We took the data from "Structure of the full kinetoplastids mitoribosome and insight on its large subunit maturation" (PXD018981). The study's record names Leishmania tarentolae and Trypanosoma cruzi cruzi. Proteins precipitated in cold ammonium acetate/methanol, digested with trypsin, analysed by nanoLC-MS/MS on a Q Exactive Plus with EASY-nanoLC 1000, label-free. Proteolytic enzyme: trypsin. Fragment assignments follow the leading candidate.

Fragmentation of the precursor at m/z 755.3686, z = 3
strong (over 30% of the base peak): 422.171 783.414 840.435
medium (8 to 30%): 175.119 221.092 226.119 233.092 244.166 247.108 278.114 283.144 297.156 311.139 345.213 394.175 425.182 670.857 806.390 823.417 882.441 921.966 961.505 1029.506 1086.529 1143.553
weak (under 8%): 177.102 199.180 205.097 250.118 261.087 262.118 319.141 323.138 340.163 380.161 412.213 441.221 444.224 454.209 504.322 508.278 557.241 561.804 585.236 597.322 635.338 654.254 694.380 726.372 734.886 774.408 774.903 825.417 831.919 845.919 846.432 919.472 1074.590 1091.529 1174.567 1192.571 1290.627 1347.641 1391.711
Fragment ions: 175.119: y1+, 441.221: y3+, 597.322: y4+, 823.417: y6+, 412.213: y6++, 561.804: y9++, 635.338: y10++, 670.857: y11++, 734.886: y12++, 783.414: y13++, 840.435: y14++, 921.966: y15++, 422.171: b3+, 585.236: b4+, 806.390: y6-NH3+, 919.472: y7-NH3+, 774.408: y13-H2O++, 774.903: y13-NH3++, 831.919: y14-NH3++, 247.108: a2+, 394.175: a3+, 557.241: a4+, 226.119: internal PQ, 250.118: internal YN-CO, 278.114: internal YN, 283.144: internal YF-CO, 297.156: internal PQA, 311.139: internal YF, 340.163: internal NPQ, 444.224: internal PQAF
Possible identities:
1) [Gln->pyro-Glu]-QYFYNPQAFSVIPERHER | 99%
Calculated monoisotopic mass: 2263.0811 Da
Cleavages seen: 11 of 17
Protein: Uncharacterized protein (LtaPh_1612200, A0A640KCQ4)
Observed mass: 2263.084 Da
Likely also present: YGFGGFGMSVYTPK/2 at m/z 755.86, with 221.092: b2+, 244.166: y2+, 345.213: y3+, 425.182: b4+, 508.278: y4+, 694.380: y6+, 825.417: y7+, 882.441: y8+, 1029.506: y9+, 1086.529: y10+, 1143.553: y11+, 1290.627: y12+, 1347.641: y13+